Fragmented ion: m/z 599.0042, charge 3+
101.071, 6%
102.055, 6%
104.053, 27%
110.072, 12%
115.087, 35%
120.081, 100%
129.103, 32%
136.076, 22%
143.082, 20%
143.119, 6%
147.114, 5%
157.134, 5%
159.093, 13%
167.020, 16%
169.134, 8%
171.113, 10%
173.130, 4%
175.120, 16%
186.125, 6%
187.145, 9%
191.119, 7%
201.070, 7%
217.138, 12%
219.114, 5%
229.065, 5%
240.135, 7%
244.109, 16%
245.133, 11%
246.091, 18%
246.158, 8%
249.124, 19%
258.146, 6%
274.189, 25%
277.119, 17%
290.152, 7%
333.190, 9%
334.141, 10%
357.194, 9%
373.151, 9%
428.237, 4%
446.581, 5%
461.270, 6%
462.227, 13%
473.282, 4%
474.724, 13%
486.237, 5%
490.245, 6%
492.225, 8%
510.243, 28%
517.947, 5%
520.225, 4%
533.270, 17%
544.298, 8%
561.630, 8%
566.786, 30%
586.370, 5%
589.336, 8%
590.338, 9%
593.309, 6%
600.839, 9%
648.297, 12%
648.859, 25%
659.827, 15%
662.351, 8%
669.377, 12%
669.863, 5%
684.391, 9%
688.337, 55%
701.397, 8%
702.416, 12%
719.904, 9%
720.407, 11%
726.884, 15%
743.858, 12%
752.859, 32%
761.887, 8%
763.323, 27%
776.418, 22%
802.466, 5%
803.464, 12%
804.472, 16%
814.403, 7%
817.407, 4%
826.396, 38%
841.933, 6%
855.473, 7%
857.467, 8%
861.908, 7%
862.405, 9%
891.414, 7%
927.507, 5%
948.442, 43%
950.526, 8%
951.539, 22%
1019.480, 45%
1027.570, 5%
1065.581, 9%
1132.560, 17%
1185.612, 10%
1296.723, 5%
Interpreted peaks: imm. H 110.072; imm. F 120.081; a2 143.119; b2 171.113; y1 175.120; b3-H2O 240.135; b3 258.146; y12++ 648.859; y6 720.407; y7 857.467; y9 1027.570; y12 1296.723
Peptide call: LGSVAAPTAGLHFTPSLR (99%)
Mods: none; Bond coverage: 7 of 17; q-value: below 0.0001; Protein: S-adenosylmethionine:tRNA ribosyltransferase-isomerase (queA, Q725S3); Location: 202-219; Species: Nitratidesulfovibrio vulgaris; Precursor neutral mass: 1793.991 Da; Order taken from the database: L1-G2, V4-A6, P7-A9, G10-L11, F13-L17
Probable second peptide in the scan: AAFEGWLAGKDDAEASR, 3+, precursor 598.62. Ions: b2 143.082; b3 290.152; y3 333.190; y5 533.270; y6 648.297; y7 763.323; y9 948.442; y10 1019.480; y11 1132.560

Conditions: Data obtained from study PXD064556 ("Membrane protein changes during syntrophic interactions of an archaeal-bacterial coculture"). The study's record names Nitratidesulfovibrio vulgaris str. Hildenborough and Methanococcus maripaludis S2. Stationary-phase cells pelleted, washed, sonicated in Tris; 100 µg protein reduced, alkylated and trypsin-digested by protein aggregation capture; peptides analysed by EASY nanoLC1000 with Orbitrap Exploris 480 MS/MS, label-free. Sample conditions: material: whole cells; medium: CCMA medium, anaerobic, 37 °C; time: stationary phase. The sample was digested using trypsin. Run on Orbitrap Exploris 480, fragmented with HCD.